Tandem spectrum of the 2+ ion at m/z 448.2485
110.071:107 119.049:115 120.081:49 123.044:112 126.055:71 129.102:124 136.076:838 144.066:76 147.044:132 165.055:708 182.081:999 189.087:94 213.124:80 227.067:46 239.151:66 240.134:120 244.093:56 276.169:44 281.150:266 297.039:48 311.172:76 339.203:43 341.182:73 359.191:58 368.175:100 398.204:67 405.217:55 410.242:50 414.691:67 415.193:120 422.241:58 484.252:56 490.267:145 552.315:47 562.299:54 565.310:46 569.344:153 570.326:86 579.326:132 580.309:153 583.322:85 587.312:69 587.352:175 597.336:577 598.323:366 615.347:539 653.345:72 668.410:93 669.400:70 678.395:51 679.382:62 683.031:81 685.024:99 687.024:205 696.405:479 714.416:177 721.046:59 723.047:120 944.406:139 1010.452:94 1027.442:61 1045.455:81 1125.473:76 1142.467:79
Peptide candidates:
- QKASSIVY - 90%
Formula: C40H66N10O13 | Calculated mass: 894.4811 Da | Share of listed intensity explained: 50% | Bonds covered: 2 of 7 | Taxon: Homo sapiens | Stretches of unproven order: Q1-I6
Interpreted peaks: 182.081 = y1, 281.150 = y2, 615.347 = b6, 714.416 = b7, 239.151 = b2-H2O, 240.134 = b2-NH3, 311.172 = b3-NH3, 398.204 = b4-NH3, 484.252 = b5-H2O, 597.336 = b6-H2O, 598.323 = b6-NH3, 696.405 = b7-H2O, 587.352 = a6, 359.191 = ASSI internal, 136.076 = Imm-Y

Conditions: Taxon: Homo sapiens. Recorded for this sample: material: primary tumor tissue (colon); clinical group: colorectal adenocarcinoma; extract: HLA class I peptides (W6/32 immunoprecipitation). The peptides were not produced by a protease digestion step. Which instrument? Orbitrap Ascend.